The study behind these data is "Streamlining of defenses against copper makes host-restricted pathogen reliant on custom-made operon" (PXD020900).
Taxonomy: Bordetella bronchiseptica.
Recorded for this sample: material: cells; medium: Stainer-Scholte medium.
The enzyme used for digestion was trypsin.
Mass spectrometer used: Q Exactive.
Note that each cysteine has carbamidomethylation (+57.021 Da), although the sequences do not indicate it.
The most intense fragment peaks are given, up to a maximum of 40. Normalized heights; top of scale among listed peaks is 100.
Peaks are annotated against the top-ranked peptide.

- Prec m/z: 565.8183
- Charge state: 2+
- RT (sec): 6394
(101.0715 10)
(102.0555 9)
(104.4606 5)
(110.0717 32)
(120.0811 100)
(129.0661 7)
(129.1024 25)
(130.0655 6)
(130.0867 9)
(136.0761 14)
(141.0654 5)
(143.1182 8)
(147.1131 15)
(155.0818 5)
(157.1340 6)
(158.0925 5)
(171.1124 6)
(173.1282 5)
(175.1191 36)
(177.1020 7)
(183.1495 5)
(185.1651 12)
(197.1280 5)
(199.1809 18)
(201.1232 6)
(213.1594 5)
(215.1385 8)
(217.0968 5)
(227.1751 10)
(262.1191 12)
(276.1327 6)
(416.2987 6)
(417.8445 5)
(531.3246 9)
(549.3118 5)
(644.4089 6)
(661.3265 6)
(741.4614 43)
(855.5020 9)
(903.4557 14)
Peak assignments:
- 175.1191: y1 +R
- 416.2987: y3 +LK
- 531.3246: y4 +D
- 644.4089: y5 +I
- 741.4614: y6 +P
- 855.5020: y7 +N
- 129.0661: b2 +AG
- 276.1327: b3 +F
- 158.0925: y1-NH3
- 101.0715: a2
- 262.1191: internal FN
- 120.0811: imm(F)
Sequence: AGFNPIDLKR (0.99)
Modifications: none | Chemical formula: C51H83N15O14 | Intensity explained: 49% | Cleavages seen: 7 of 9 | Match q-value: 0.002 | Protein: Chaperonin GroEL (groEL, Q7WNS4) | Protein positions: 109-118 | Protein's organism: Bordetella bronchiseptica | Cleavage: one end was not made by the enzyme | Residues whose order the peaks leave open: A1-G2, L8-K9